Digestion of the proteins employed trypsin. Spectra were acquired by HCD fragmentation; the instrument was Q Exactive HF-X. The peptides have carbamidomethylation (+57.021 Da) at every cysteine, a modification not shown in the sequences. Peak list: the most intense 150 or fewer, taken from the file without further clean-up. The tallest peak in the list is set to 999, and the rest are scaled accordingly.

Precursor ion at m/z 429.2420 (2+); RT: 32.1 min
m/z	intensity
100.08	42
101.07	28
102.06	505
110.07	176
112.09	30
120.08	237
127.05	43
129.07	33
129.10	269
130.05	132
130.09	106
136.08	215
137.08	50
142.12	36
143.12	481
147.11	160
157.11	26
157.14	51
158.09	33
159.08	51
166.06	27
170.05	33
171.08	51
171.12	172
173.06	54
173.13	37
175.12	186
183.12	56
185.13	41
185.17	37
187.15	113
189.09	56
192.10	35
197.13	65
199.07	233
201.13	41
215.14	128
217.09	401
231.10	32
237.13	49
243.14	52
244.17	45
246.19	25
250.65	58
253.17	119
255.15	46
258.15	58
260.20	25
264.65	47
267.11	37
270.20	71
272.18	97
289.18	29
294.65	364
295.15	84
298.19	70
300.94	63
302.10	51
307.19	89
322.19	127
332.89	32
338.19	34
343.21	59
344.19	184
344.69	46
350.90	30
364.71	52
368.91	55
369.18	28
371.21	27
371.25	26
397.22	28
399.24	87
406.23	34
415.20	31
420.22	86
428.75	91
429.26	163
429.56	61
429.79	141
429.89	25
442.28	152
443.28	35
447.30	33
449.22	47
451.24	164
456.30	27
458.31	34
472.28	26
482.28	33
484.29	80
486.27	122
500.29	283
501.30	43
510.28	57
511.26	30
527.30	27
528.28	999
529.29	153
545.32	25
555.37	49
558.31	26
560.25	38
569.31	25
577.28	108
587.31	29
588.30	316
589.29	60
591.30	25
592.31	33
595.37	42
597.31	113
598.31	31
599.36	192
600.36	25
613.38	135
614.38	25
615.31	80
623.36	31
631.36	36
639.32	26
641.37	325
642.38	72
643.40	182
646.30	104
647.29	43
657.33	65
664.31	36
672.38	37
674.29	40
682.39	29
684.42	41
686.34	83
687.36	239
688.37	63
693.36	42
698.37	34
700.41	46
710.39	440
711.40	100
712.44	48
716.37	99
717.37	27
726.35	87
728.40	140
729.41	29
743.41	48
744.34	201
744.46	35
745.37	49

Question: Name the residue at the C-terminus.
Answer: The residue is arginine (R).

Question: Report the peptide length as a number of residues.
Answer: Number of residues: 7.

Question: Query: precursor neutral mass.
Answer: M = (m/z − 1.00728) × 2 = 856.469 Da.

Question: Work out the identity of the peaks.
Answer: 175.12 = y1 +R, 322.19 = y2 +F, 451.24 = y3 +E, 588.30 = y4 +H, 294.65 = y4++, 687.36 = y5 +V, 344.19 = y5++, 171.12 = b2 +GI, 157.11 = y1-H2O, 158.09 = y1-NH3, 143.12 = a2, 102.06 = imm. E, 110.07 = imm. H, 112.09 = imm. R-NH3, 120.08 = imm. F, 295.15 = y4++ isotope, 344.69 = y5++ isotope, 688.37 = y5 isotope

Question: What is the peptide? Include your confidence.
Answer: {"GIVHEFR": "95%"}

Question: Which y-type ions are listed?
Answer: y1, y2, y3, y4 and y5.

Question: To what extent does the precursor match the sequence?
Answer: Compared with the calculated m/z (429.2350), the error amounts to +16.2 ppm.

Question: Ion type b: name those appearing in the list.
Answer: b2.

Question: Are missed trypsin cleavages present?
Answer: No missed sites.